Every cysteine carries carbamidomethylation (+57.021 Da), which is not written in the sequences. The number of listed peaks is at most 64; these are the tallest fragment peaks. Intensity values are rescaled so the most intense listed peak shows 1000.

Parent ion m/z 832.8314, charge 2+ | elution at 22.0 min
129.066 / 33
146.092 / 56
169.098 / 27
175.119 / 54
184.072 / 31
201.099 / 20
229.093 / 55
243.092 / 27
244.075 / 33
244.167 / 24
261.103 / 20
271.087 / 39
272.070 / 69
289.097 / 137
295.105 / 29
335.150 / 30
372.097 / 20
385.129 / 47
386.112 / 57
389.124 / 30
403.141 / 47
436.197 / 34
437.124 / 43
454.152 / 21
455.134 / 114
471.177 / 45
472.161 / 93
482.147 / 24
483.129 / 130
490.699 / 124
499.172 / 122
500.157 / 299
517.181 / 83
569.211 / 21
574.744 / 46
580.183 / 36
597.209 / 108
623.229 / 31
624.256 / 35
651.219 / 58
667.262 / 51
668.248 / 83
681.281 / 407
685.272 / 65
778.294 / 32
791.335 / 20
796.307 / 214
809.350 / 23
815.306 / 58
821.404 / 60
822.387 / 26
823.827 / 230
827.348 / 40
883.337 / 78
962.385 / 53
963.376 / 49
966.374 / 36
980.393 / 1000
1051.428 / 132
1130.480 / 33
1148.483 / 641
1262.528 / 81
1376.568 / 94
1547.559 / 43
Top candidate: QCNNPAPSN[Deamidated]GGMTCR
Posterior probability: 0.99
Competing matches: none
Chemical formula: C62H101N23O25S3
Matched intensity: 80%
Backbone bonds with an ion: 12 of 14
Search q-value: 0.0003
Measured neutral mass: 1663.648 Da
Ion assignments:
* 980.393 = y9
* 1148.483 = y11
* 681.281 = y6
* 500.157 = b4-NH3
* 823.827 = prec-H2O++
* 796.307 = y7
* 289.097 = b2
* 1051.428 = y10
* 490.699 = y9++
* 499.172 = b4-H2O
* 597.209 = b5-NH3
* 1376.568 = y13
* 517.181 = b4
* 668.248 = b6-NH3
* 1262.528 = y12
* 883.337 = y8
* 272.070 = b2-NH3
* 685.272 = b6
* 386.112 = b3-NH3
* 229.093 = internal-NN
* 175.119 = y1
* 962.385 = y9-H2O
* 667.262 = b6-H2O
* 385.129 = b3-H2O
* 403.141 = b3
* 574.744 = y11++
* 271.087 = b2-H2O
* 966.374 = b9-H2O
* 624.256 = y5
* 436.197 = y3
* 1130.480 = y11-H2O
* 778.294 = y7-H2O
* 389.124 = internal-CNN
* 335.150 = y2
* 169.098 = internal-PA
* 261.103 = a2
* 201.099 = internal-NN-CO

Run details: The biological source of the sample is Dicentrarchus labrax. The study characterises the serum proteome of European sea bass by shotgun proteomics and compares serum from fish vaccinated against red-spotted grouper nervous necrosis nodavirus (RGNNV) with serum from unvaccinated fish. Sample details: material: blood serum. The digestion used trypsin. Spectrometer: Orbitrap Exploris 480.